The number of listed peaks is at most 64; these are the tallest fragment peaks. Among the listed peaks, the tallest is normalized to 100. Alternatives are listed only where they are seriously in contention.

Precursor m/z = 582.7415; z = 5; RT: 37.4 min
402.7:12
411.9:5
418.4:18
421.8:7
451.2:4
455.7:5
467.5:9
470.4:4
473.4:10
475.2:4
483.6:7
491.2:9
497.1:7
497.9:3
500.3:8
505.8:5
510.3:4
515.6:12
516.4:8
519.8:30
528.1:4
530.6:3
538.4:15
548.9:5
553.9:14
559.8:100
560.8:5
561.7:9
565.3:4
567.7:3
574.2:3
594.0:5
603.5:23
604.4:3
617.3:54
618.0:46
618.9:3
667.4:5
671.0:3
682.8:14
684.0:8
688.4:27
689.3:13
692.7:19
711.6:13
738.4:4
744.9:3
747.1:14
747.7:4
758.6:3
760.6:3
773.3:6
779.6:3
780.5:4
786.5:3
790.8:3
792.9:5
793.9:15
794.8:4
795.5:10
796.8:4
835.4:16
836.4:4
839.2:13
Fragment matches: 418.4 -> b1+ or y5++; 538.4 -> y2+; 559.8 -> y11+++; 617.3 -> b8++; 667.4 -> y3+; 692.7 -> b14+++; 711.6 -> y8++; 747.1 -> y9++; 835.4 -> y5+; 836.4 -> y5+ 13C; 839.2 -> y11++
Top hit: [TMTpro]-LRPEAQPHPSAGPK[TMTpro]PAESK[TMTpro]
Certainty: firm, 99%
Also possible: none in contention
Formula: C111[13C]21H216N30[15N]6O36; Cleavages seen: 6 of 18; Protein match: Tight junction protein 1 (TJP1, Q07157); Position in protein: 1171-1189; Neutral mass: 2908.671 Da; Residues the ladder does not order: L1-H8, P9-S10, G12-K14, P15-A16, S18-K19

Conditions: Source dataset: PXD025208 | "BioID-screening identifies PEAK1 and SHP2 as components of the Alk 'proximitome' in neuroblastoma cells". The sample material stems from Homo sapiens. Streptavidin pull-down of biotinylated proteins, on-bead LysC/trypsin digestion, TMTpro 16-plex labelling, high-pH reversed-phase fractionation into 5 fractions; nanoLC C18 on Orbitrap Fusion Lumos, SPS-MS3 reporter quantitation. Sample details: strain: neuroblastoma cell line expressing inducible ALK-BirA*; material: cells; extract: streptavidin pull-down of biotinylated proteins. Protease used: trypsin. The spectra come from Orbitrap Fusion Lumos, and fragmentation was by CID. MS2 resolution: low (0.5 m/z tolerance).